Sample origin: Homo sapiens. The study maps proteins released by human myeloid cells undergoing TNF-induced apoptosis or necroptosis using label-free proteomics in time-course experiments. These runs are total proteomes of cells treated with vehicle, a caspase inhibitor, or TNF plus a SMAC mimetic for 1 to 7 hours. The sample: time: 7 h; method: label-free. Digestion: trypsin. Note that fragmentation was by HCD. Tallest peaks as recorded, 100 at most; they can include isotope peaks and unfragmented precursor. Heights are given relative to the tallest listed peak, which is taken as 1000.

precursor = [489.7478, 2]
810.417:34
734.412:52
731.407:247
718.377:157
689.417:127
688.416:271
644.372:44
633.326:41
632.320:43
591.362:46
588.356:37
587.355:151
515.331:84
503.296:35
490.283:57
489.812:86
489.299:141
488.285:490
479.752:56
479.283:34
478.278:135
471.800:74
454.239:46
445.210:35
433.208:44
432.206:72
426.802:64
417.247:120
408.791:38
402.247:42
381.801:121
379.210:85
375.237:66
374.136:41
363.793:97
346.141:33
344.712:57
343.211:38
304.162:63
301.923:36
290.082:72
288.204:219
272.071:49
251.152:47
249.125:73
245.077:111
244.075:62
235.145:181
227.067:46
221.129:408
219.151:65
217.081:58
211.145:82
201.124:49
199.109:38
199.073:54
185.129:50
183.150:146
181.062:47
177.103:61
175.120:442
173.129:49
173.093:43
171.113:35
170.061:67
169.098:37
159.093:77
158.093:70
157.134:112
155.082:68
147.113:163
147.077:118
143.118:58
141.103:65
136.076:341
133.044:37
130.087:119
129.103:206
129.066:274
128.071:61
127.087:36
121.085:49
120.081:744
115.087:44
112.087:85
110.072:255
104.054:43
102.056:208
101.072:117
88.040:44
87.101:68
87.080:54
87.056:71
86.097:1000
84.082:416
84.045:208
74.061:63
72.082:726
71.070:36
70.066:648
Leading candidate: EDFVALER [medium] / EC[+57.0215]PIVGFR as its M+1 isotope [very low]
More than one peptide fits the precursor and some of the fragments.
Precursor neutral mass: 977.481 Da
Matched peaks (first sequence): 72.08 imm(V), 84.05 imm(E-H2O), 86.10 imm(L/I), 87.10 imm(L/I)+i, 88.04 imm(D), 102.06 a1, 112.09 imm(R-NH3), 120.08 imm(F), 121.09 imm(F)+i, 158.09 y1-NH3, 175.12 y1, 217.08 a2, 227.07 b2-H2O, 245.08 b2, 304.16 y2, 374.14 b3-H2O, 417.25 y3, 433.21 int(DFVA), 587.36 y5, 588.36 y5+i, 734.41 y6
Likely also present: TFSEILNR, 2+, precursor 490.26. Ions: 249.13 b2, 402.25 y3, 515.33 y4, 644.37 y5, 731.41 y6